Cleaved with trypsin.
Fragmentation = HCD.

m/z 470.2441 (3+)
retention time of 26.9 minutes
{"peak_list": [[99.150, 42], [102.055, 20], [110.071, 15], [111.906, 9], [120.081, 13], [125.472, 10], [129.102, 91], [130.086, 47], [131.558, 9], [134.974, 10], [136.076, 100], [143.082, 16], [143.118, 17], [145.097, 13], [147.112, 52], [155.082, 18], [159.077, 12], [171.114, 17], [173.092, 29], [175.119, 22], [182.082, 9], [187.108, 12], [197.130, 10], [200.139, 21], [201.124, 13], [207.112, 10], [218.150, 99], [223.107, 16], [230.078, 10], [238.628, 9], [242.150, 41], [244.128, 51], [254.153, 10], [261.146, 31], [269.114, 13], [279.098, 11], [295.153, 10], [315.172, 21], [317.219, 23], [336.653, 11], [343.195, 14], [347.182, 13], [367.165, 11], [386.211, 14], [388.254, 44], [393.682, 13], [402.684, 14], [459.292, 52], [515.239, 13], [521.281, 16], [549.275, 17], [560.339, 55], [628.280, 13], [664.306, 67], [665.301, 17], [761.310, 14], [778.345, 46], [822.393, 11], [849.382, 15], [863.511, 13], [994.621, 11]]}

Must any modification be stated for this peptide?
None to report.

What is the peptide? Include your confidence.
{"GTRAYDNATAAVAK": "very strong, 99%"}

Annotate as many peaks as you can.
y1-H2O 129.102, y1-NH3 130.086, imm Y 136.076, int AA 143.082, int AV-CO 143.118, int AT-CO 145.097, y1 147.112, int AT-H2O 155.082, b2 159.077, int AV 171.114, int AT 173.092, y2-H2O 200.139, y2-NH3 201.124, y2 218.150, int DN 230.078, int AAV 242.150, int ATA 244.128, int YD 279.098, b3 315.172, y3 317.219, int TAAV 343.195, b4 386.211, y4 388.254, y5 459.292, a5 521.281, b5 549.275, y6 560.339, b6 664.306, b7-NH3 761.310, b7 778.345, b8 849.382

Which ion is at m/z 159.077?
The signal at m/z 159.077 is annotated b2: the first 2 residues (GT), charge 1+.